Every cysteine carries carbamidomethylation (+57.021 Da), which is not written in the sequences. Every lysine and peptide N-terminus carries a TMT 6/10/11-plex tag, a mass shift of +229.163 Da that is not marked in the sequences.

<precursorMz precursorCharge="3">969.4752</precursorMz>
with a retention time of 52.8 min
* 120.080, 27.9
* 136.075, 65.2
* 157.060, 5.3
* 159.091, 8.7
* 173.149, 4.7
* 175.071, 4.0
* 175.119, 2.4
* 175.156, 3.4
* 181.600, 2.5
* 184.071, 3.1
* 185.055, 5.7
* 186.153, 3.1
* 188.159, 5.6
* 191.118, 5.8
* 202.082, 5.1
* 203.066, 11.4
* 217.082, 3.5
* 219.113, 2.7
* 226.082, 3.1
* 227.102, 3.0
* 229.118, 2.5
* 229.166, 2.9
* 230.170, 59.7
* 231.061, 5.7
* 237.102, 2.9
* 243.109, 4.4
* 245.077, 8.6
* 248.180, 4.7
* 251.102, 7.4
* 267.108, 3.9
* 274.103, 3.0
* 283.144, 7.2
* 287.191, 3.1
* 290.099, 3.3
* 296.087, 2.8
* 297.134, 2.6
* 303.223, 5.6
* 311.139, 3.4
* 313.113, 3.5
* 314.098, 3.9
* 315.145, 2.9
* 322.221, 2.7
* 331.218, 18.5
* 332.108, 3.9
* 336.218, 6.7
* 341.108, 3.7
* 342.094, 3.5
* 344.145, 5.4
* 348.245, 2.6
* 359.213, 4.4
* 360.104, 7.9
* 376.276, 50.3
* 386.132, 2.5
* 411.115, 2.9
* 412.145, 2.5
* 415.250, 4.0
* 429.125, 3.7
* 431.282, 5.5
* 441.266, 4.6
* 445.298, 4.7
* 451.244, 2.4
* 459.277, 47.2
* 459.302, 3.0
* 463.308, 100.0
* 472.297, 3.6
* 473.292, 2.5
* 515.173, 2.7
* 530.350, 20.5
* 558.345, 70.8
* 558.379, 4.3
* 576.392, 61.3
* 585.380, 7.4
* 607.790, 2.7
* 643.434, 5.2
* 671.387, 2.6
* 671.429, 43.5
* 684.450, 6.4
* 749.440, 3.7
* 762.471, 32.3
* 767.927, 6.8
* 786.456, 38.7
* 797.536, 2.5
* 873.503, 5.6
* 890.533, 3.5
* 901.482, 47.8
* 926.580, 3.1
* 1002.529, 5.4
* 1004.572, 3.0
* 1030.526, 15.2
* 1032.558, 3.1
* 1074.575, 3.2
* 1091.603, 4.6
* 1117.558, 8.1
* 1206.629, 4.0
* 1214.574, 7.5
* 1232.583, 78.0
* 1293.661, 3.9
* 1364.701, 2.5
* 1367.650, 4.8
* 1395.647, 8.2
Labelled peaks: 376.276 (y1+); 463.308 (y2+); 576.392 (y3+); 762.471 (y4+); 890.533 (y5+); 1004.572 (y6+); 1091.603 (y7+); 1206.629 (y8+); 1293.661 (y9+); 1364.701 (y10+); 331.218 (b1+); 459.277 (b2+); 558.345 (b3+); 671.429 (b4+); 786.456 (b5+); 901.482 (b6+); 1030.526 (b7+); 1117.558 (b8+); 1232.583 (b9+); 1395.647 (b10+); 445.298 (y2-H2O+); 558.379 (y3-H2O+); 873.503 (y5-NH3+); 1074.575 (y7-NH3+); 441.266 (b2-H2O+); 1214.574 (b9-H2O+); 303.223 (a1+); 431.282 (a2+); 530.350 (a3+); 643.434 (a4+); 1002.529 (a7+); 1367.650 (a10+); 175.071 (internal SD-CO); 184.071 (internal SN-H2O); 185.055 (internal SD-H2O); 191.118 (internal FA-CO); 202.082 (internal SN); 203.066 (internal SD); 217.082 (internal ES); 219.113 (internal FA); 229.118 (internal ID); 231.061 (internal DD); 243.109 (internal NQ); 245.077 (internal DE); 274.103 (internal ASD); 283.144 (internal YF-CO); 290.099 (internal SDS); 311.139 (internal YF); 314.098 (internal DES-H2O); 315.145 (internal QW); 332.108 (internal DES); 342.094 (internal DDE-H2O); 344.145 (internal IDD); 360.104 (internal DDE); 120.080 (imm. F); 136.075 (imm. Y); 159.091 (imm. W); 230.170 (cleaved tag)
Shortlist:
* TQVIDDESDYFASDSNQWLSK, probability 99%
Monoisotopic mass: 2905.4023 Da
Intensity explained: 86%
Backbone bonds with an ion: 20 of 20
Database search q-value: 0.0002
Protein match: Thyroid hormone receptor interactor 4 (Trip4, A0ABK0LWZ7)
Precursor neutral mass: 2905.404 Da
Order taken from the database: none
Probable co-eluting peptide: ELLVIELSDNPGVHEPGEPEFK, 3+, precursor 969.52. Ions: 472.297 (b2+); 585.380 (b3+); 684.450 (b4+); 749.440 (y4+); 797.536 (b5+); 926.580 (b6+); 1032.558 (y7+)

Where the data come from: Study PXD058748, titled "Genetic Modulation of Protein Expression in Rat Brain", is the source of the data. The analysed material came from Rattus norvegicus. Digestion enzyme: trypsin. For these measurements the instrument was Orbitrap Fusion and fragmentation was done by HCD.